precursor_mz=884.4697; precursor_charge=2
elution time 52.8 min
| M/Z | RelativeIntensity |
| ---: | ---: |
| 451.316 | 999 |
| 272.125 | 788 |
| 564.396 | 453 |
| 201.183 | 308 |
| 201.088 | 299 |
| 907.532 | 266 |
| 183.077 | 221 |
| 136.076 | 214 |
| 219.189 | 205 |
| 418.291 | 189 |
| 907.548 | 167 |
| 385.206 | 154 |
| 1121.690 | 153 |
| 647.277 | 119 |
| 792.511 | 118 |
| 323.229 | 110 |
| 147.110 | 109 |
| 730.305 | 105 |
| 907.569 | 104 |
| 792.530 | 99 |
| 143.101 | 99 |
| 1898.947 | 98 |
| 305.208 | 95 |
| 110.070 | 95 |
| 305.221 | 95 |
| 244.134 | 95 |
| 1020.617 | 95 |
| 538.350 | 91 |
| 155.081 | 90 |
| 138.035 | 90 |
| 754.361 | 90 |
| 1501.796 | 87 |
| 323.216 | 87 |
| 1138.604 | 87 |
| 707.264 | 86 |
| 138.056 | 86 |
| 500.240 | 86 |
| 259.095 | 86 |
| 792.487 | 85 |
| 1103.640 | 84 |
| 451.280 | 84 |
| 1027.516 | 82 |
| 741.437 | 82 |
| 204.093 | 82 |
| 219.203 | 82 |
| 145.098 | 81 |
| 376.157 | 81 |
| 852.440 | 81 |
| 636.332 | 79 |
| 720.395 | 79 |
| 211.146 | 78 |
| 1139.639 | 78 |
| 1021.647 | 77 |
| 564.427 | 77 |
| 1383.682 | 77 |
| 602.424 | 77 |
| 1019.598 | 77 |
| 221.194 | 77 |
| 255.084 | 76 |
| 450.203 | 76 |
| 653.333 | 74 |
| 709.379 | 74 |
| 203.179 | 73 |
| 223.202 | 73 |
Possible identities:
1. [Acetyl]-SAALDM[Oxidation]TLDDIIK[iTRAQ8plex]: confident
Modified residues: acetylation on the N-terminus, oxidation on M6 and an iTRAQ 8-plex tag on K13
Precursor mass error: -1.7 ppm
Explained intensity: 45%
Backbone bonds with an ion: 10 of 12
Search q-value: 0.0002
Order not fixed by the main ion series: S1-A2, D10-I11
Interpreted peaks: 183.077 [b2-H2O+], 201.088 [b2+], 244.134 [a3+], 272.125 [b3+], 376.157 [internal LDM[Oxidation]], 385.206 [b4+], 451.316 [y1+], 500.240 [b5+], 564.396 [y2+], 647.277 [b6+], 730.305 [b7-H2O+], 792.511 [y4+], 907.548 [y5+], 1020.617 [y6+], 1103.640 [y7-H2O+], 1121.690 [y7+]

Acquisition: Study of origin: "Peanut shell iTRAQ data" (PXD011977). The sample was taken from Arachis hypogaea. Protein cleavage by trypsin. Tandem mass spectra were obtained on TripleTOF 5600.